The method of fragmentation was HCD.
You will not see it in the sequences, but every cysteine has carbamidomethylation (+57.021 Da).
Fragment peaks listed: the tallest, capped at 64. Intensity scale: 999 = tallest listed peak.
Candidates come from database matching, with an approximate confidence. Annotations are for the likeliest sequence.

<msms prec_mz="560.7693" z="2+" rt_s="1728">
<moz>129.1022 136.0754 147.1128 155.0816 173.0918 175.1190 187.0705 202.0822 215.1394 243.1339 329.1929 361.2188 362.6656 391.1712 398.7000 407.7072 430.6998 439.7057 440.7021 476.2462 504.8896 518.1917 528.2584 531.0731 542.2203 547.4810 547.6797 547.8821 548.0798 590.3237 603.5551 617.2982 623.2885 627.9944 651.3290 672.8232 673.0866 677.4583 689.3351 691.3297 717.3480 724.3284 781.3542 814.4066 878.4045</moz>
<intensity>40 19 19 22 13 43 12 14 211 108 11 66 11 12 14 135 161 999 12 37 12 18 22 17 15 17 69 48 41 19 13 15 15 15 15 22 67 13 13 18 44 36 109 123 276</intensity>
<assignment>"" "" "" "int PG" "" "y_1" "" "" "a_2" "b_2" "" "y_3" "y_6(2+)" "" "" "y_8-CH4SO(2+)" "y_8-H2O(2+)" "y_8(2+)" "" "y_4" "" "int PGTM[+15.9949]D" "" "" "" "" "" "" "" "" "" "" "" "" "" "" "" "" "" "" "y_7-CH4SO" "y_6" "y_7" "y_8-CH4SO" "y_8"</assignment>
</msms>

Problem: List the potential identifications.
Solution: LEPGTM[+15.9949]DSVR [0.99]

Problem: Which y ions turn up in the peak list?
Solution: y1, y3, y4, y6, y7 and y8.

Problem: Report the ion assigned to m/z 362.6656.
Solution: The peak at m/z 362.6656 comes from y_6(2+), that is, the last 6 residues (TMDSVR), charge 2+.

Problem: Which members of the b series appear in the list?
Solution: b2.

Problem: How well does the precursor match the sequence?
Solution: A theoretical m/z of 560.7688 puts the error at +0.9 ppm.